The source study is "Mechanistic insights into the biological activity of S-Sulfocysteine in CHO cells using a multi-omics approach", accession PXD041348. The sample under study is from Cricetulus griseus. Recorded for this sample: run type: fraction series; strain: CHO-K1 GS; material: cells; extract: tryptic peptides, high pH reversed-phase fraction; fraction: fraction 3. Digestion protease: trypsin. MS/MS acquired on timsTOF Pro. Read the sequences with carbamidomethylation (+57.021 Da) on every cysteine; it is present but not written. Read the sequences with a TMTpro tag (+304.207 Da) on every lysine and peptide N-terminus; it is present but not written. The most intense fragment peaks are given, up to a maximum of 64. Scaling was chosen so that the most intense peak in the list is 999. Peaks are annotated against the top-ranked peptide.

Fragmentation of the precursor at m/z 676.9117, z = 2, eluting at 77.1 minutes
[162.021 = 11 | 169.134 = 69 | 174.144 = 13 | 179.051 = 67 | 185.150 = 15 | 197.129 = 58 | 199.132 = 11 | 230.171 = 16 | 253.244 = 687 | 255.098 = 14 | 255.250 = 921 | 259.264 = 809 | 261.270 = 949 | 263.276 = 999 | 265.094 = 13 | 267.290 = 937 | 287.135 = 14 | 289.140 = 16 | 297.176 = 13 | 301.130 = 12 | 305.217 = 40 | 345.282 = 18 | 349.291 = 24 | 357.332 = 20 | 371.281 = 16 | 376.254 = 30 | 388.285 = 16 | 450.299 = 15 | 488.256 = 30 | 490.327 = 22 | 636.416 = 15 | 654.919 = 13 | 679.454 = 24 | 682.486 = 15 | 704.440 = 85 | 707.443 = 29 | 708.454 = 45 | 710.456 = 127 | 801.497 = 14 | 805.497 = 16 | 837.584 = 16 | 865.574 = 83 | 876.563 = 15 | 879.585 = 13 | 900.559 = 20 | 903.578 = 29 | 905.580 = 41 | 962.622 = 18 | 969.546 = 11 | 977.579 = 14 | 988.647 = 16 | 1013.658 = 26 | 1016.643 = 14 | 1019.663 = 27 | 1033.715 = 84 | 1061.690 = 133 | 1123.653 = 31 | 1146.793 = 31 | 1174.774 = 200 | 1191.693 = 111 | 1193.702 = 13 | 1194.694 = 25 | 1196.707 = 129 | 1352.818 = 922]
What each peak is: 179.051 [y1 +C], 488.256 [y4 +PVI], 977.579 [y6 +GK], 376.254 [b1 +A], 865.574 [b3 +GK], 962.622 [b4 +P], 1061.690 [b5 +V], 1174.774 [b6 +I], 837.584 [a3], 1146.793 [a6], 1352.818 [precursor], 305.217 [intact tag]
Candidate: AGKPVIC
Confidence: toss-up